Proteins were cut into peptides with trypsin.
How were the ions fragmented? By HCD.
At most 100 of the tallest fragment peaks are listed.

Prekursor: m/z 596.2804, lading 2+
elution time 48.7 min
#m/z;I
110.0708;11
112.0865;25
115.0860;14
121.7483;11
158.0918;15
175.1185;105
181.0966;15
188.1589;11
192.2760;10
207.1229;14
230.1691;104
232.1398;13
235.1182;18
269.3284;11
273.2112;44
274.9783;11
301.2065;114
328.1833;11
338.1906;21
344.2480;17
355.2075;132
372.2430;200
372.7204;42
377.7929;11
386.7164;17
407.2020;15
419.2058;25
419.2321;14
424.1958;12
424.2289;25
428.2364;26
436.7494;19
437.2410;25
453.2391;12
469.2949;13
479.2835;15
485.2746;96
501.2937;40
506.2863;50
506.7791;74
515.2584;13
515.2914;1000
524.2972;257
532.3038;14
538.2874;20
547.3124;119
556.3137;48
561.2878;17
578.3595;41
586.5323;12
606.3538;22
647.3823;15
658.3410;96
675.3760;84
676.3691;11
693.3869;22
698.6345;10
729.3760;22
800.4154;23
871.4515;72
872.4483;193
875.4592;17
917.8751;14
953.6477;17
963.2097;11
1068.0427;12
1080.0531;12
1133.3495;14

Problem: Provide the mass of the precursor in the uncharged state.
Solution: 1190.546 Da = 2 × (m/z − 1.00728).

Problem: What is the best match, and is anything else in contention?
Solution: (+229.16)-AAPHS(+79.97)PM(+15.99)R
How sure: 99%

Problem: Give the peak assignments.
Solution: imm H (110.07), imm R-17 (112.09), y(1)-17 (158.09), y(1) (175.12), whole tag (230.17), a(1) (273.21), b(1) (301.21), b(5)-98^2 (338.19), a(2) (344.25), y(3)-64 (355.21), b(2) (372.24), b(6)-98^2 (386.72), y(3) (419.21), b(3) (469.29), a(4) (578.36), b(4) (606.35), b(5)-98 (675.38)

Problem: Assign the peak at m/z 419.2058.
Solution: At m/z 419.2058 the ion is y(3), which denotes the last 3 residues (PMR), charge 1+.

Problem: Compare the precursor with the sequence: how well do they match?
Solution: Compared with the calculated m/z (596.2808), the error amounts to -0.7 ppm.